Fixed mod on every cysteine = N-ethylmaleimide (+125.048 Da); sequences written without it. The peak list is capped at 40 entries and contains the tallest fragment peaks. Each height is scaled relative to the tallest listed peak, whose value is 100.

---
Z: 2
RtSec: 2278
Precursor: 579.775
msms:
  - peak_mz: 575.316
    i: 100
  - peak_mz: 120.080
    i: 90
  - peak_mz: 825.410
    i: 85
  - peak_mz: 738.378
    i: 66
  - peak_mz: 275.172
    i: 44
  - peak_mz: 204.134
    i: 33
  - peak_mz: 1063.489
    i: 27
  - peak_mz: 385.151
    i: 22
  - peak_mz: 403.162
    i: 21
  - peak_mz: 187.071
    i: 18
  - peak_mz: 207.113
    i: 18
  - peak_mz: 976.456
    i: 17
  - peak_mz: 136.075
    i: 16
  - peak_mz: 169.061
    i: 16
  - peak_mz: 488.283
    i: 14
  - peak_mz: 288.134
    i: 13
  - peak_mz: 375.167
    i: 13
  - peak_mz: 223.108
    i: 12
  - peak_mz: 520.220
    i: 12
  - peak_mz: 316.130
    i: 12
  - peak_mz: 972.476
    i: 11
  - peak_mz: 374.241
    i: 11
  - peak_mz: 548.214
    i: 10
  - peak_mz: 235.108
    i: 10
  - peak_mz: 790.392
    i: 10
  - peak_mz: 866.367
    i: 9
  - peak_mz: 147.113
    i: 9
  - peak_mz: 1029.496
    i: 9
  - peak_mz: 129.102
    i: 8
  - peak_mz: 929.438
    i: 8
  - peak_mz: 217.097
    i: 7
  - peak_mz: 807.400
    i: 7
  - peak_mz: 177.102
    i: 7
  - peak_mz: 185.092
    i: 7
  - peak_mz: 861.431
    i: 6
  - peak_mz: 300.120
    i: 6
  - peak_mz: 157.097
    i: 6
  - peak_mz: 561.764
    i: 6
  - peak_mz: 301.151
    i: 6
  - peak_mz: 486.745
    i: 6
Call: EGFSYSNVAGK
P(correct): 99%
Intensity explained: 77% | Protein's organism: Rhodotorula toruloides | Order not fixed by the main ion series: none
Fragment annotation:
  147.113 y1
  204.134 y2
  275.172 y3
  374.241 y4
  488.283 y5
  575.316 y6
  738.378 y7
  825.410 y8
  972.476 y9
  486.745 y9 2+
  1029.496 y10
  187.071 b2
  129.102 y1-H2O
  807.400 y8-H2O
  169.061 b2-H2O
  316.130 b3-H2O
  403.162 b4-H2O
  866.367 b8-H2O
  207.113 internal-FS-CO
  217.097 internal-FS-H2O
  235.108 internal-FS
  301.151 internal-SNV
  120.080 imm(F)
  136.075 imm(Y)

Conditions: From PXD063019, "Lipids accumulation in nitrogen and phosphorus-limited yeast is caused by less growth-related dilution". Organisms in this study: Yarrowia lipolytica and Rhodotorula toruloides. Proteolysis: trypsin. Precursor fragmentation: HCD.